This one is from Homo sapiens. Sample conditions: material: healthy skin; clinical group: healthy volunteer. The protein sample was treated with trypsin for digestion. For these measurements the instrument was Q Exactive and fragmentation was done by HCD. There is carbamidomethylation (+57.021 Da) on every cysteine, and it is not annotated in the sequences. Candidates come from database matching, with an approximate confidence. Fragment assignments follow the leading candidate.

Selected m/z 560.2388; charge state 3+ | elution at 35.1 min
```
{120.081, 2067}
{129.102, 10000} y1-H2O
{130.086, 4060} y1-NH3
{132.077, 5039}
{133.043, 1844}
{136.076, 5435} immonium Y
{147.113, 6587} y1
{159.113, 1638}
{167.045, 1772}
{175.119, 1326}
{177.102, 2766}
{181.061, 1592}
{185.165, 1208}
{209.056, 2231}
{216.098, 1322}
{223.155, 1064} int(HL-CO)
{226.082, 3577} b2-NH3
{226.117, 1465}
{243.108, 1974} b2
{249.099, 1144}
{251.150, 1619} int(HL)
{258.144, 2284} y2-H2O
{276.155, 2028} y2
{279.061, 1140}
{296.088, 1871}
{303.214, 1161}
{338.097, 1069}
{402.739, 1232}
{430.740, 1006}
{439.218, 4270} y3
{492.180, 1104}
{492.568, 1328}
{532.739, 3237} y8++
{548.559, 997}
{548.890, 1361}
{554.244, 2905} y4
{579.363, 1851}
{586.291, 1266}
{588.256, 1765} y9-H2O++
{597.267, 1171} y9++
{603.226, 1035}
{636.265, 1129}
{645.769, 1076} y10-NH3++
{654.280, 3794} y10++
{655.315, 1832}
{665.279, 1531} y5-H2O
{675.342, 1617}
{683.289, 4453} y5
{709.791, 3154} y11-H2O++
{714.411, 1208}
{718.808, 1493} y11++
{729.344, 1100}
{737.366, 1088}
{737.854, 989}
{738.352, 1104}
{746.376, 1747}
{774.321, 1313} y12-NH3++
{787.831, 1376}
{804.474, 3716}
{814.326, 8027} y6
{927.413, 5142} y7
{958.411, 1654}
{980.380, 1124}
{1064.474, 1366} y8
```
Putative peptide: NQENEHLMEDYEK, 0.99
Modifications: none; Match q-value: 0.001; Source protein: Alpha-actinin-4 (ACTN4, O43707); Taxon: Homo sapiens; Measured neutral mass: 1677.695 Da; Cleavage: one end was not made by the enzyme